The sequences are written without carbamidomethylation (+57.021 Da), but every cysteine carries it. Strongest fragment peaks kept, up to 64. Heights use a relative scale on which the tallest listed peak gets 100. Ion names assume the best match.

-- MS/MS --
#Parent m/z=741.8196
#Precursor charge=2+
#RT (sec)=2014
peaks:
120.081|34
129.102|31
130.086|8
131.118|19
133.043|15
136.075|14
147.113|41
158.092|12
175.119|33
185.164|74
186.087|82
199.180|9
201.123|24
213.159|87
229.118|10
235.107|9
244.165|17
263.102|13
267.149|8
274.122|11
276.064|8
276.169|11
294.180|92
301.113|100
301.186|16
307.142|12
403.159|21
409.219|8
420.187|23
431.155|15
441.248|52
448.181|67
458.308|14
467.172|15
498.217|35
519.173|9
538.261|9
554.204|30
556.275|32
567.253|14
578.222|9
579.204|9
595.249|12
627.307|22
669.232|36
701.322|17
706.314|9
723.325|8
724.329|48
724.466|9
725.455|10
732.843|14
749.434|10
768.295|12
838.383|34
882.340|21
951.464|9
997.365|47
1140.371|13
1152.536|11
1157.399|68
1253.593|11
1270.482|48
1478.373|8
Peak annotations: 147.11 = y1+ +K, 307.14 = y2+ +C, 467.17 = y3+ +C, 554.20 = y4+ +S, 669.23 = y5+ +D, 768.30 = y6+ +V, 882.34 = y7+ +N, 997.37 = y8+ +D, 1157.40 = y9+ +C, 579.20 = y9++, 1270.48 = y10+ +L, 213.16 = b2+ +VL, 129.10 = y1-H2O+, 130.09 = y1-NH3+, 1140.37 = y9-NH3+, 185.16 = a2+, 133.04 = imm. C(cam)
ID: VLLCDNVDSCCK
Conf.: 99%
Modified residues: only the fixed ones
Elemental formula: C58H99N17O22S3
Calculated mass: 1481.6313 Da
Share of listed intensity explained: 35%

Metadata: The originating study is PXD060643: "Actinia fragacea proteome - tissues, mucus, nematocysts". The biological source of the sample is Actinia fragacea. The sample: material: nematocysts; extract: SDT buffer protein extract, trypsin digest. The peptides come from proteins digested with trypsin. MS instrument: Q Exactive HF.